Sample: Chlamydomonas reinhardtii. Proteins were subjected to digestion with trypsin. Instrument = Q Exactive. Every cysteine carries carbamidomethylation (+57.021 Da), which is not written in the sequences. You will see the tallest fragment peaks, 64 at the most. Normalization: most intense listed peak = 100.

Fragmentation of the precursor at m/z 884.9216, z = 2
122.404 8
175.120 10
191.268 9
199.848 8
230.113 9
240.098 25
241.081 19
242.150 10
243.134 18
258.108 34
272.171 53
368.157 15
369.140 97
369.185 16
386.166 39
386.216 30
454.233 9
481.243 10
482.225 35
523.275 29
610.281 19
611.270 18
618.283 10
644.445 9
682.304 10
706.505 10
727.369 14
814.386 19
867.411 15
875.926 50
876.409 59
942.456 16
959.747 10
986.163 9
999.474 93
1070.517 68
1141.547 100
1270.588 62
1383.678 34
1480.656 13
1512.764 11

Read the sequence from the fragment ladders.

Precursor at m/z 884.9216 and 2+, hence neutral mass 1767.829 Da.

y ladder from the C-terminus, baseline water + proton = 19.018:
y1 175.120: +156.102 = R
y2 272.171: +97.051 = P
y3 386.216: +114.045 = N
y4 523.275: +137.059 = H
y6 727.369: +204.094 = a gap that fits F + G (order open)
y7 814.386: +87.017 = S
y8 942.456: +128.070 = Q
y9 999.474: +57.018 = G
y10 1070.517: +71.043 = A
y11 1141.547: +71.030 = A
y12 1270.588: +129.041 = E
y13 1383.678: +113.090 = L/I
What remains between the final y ion and the whole peptide (MH+)? 385.16 = an open gap

b series, read from the N-terminus, beginning at a proton (1.007):
b2 258.108: +257.101 = a gap that fits A + W, or C(+57.02) + P, or E + Q (order open)
b3 386.166: +128.058 = Q

Together the steps give [257.101 Da]QLEAAGQS[204.094 Da]HNPR, with each open stretch written as its mass. Mass does not tell L from I, so L stands for either.

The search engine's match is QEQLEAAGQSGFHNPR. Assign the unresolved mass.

Gap 257.101 -> QE (257.101)
Gap 204.094 -> GF (204.090)
The whole peptide comes to 1767.829 Da, against 1767.829 measured.

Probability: 99%
Matched peaks: y1 (175.120), a2 (230.113), b2-H2O (240.098), b2-NH3 (241.081), QL internal (242.150), LE internal (243.134), b2 (258.108), y2 (272.171), b3-H2O (368.157), b3-NH3 (369.140), y3-NH3 (369.185), b3 (386.166), y3 (386.216), b4-H2O (481.243), b4-NH3 (482.225), y4 (523.275), b5-H2O (610.281), b5-NH3 (611.270), b6-NH3 (682.304), y6 (727.369), y7 (814.386), prec-H2O^2 (875.926), prec-NH3^2 (876.409), y8 (942.456), y9 (999.474), y10 (1070.517), y11 (1141.547), y12 (1270.588), y13 (1383.678), b14-NH3 (1480.656)